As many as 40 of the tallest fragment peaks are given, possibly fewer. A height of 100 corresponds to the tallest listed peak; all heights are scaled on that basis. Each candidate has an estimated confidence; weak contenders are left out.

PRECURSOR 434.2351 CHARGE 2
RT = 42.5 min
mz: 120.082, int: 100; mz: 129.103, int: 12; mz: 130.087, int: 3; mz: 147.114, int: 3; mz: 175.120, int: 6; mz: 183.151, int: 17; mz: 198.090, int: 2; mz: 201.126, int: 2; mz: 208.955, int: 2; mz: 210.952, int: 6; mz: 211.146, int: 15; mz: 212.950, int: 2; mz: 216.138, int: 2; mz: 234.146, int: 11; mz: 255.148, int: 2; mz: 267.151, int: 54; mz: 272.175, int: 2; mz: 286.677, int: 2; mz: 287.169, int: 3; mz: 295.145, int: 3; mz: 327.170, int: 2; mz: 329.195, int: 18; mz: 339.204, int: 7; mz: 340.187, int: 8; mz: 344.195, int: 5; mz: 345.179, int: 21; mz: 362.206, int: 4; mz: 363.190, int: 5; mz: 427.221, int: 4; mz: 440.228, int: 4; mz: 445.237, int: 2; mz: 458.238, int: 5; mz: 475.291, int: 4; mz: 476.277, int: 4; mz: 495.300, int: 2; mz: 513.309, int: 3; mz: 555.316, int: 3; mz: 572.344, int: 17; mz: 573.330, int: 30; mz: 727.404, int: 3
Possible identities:
- FFPIQ(+0.98)SK - 95%
Mods: deamidation on Q5; Theoretical neutral mass: 866.4538 Da; Share of listed intensity explained: 75%; Bond coverage: 5 of 6; Precursor neutral mass: 866.456 Da; Residues whose order the peaks leave open: none
Fragment matches:
- y1, 147.11
- y2, 234.15
- y3, 363.19
- y4, 476.28
- y5, 573.33
- y5++, 287.17
- b2, 295.15
- y1-H2O, 129.10
- y1-NH3, 130.09
- y2-H2O, 216.14
- y3-H2O, 345.18
- y5-H2O, 555.32
- a2, 267.15
- PI-CO internal, 183.15
- PI internal, 211.15
- PIQ(+0.98) internal, 340.19
- PIQ(+0.98)S internal, 427.22
- immonium F, 120.08

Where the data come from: The sample comes from Homo sapiens. Digestion protease: trypsin. Ions fragmented via HCD.